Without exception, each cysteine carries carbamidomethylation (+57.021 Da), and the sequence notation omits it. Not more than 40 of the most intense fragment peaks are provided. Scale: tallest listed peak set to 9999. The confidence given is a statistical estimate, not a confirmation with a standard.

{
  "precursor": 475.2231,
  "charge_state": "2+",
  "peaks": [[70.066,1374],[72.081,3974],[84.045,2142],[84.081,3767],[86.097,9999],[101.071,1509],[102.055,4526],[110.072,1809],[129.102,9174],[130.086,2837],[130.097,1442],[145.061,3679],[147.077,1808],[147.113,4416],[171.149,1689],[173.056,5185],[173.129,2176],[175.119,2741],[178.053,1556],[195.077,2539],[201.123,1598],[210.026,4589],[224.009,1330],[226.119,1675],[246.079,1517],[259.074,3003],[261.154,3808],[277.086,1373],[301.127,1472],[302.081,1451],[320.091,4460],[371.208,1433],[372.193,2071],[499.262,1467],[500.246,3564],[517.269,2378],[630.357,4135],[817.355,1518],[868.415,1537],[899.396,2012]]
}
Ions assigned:
- immonium E-H2O, 84.045
- immonium K-NH3, 84.081
- immonium L/I, 86.097
- immonium Q, 101.071
- immonium E, 102.055
- y1-H2O, 129.102
- y1-NH3, 130.086
- a1, 145.061
- y1, 147.113
- b1, 173.056
- y2, 261.154
- b2-H2O, 302.081
- b2, 320.091
- y4-H2O, 499.262
- y4-NH3, 500.246
- y4, 517.269
- y5, 630.357
Best hit: [Carbamyl]-EM[Oxidation]LQQNK
Confidence: strong
Modifications: carbamylation on the N-terminus and oxidation on M2; Chemical formula: C37H64N12O15S; Precursor error: -1.9 ppm; Cleavages seen: 5 of 6; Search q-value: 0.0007; Precursor neutral mass: 948.432 Da; Stretches of unproven order: none

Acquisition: The study's record names Chlamydomonas reinhardtii and Saccharomyces cerevisiae. The study asks how the ER membrane protein Ema19 affects the fate of mitochondrial precursor proteins that fail to be imported in yeast. Conditions of this sample: material: cell lysate; medium: full medium with 2% glucose; extract: GFP-Trap co-immunoprecipitation, on-bead tryptic digest. Digest: trypsin. What were the spectra measured on? Q Exactive HF. The peak lists were processed by MaxQuant, which moves fragments of known charge to their 1+ m/z.